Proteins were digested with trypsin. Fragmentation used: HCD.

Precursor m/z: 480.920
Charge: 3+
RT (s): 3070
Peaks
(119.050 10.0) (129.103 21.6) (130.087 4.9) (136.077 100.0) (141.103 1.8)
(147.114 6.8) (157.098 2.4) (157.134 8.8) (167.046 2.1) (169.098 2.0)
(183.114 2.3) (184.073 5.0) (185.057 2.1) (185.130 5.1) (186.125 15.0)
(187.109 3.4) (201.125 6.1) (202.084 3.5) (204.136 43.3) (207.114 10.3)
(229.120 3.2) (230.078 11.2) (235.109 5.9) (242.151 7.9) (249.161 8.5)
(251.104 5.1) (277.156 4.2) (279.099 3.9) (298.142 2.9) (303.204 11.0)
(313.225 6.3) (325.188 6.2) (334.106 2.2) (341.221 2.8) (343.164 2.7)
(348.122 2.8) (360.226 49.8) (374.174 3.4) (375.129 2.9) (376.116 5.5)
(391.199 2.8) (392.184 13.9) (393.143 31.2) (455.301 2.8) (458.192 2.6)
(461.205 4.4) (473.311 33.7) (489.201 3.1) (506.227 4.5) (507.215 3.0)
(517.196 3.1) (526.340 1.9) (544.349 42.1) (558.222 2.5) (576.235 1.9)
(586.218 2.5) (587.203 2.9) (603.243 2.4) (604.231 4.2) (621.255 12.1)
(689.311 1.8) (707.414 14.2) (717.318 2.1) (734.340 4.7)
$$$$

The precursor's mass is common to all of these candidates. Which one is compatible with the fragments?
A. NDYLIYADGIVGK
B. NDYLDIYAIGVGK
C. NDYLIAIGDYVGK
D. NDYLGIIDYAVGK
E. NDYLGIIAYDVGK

B - NDYLDIYAIGVGK. Series b and y, matched ions: 7 for A, 12 for B, 6 for C, 6 for D and 6 for E.

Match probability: 99%
Fragment matches: y1+ at 147.114 | y2+ at 204.136 | y3+ at 303.204 | y4+ at 360.226 | y5+ at 473.311 | y6+ at 544.349 | y7+ at 707.414 | b2+ at 230.078 | b3+ at 393.143 | b4+ at 506.227 | b5+ at 621.255 | b6+ at 734.340 | y1-H2O+ at 129.103 | y1-NH3+ at 130.087 | y2-H2O+ at 186.125 | y2-NH3+ at 187.109 | b3-H2O+ at 375.129 | b3-NH3+ at 376.116 | b4-NH3+ at 489.201 | b5-H2O+ at 603.243 | b5-NH3+ at 604.231 | b6-NH3+ at 717.318 | a2+ at 202.084 | internal GV at 157.098 | internal AI-CO at 157.134 | internal AI at 185.130 | internal LD-CO at 201.125 | internal YA-CO at 207.114 | internal LD at 229.120 | internal YA at 235.109 | internal AIG at 242.151 | internal YL-CO at 249.161 | internal DY-CO at 251.104 | internal YL at 277.156 | internal DY at 279.099 | internal AIGV at 341.221 | internal DYL at 392.184 | internal DYLD at 507.215 | imm(Y) at 136.077